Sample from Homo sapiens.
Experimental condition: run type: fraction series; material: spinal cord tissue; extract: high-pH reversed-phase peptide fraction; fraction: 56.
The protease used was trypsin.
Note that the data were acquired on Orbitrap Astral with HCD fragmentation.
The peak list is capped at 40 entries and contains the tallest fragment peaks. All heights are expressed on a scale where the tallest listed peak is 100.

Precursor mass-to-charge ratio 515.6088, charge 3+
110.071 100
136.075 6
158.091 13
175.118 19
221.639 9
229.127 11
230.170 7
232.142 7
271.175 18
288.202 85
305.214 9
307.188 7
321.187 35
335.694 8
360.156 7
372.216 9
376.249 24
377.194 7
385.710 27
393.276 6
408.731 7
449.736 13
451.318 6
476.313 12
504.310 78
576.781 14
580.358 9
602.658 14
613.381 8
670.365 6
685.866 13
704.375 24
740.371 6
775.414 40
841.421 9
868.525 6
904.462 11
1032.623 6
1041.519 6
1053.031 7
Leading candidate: [TMTpro]-AQHEAGLMDLR
Certainty: high
Next best: none close
PTMs: a TMTpro tag on the N-terminus | Molecular formula: C59[13C]7H110N18[15N]2O20S | Theoretical neutral mass: 1543.8102 Da | Intensity explained: 80% | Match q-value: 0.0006 | Protein's organism: Homo sapiens | Neutral mass: 1543.805 Da | Order not shown by the fragments: L7-D9
Fragment matches: y1 at 175.118; y2 at 288.202; y6 at 704.375; y7 at 775.414; y8 at 904.462; y9 at 1041.519; b1 at 376.249; b2 at 504.310; b3++ at 321.187; b4++ at 385.710; b6++ at 449.736; b10++ at 685.866; y1-NH3 at 158.091; y2-NH3 at 271.175; y10-NH3++ at 576.781; b4-NH3++ at 377.194; a2 at 476.313; a3 at 613.381; internal LMD at 360.156; Imm-H at 110.071; tag ion at 305.214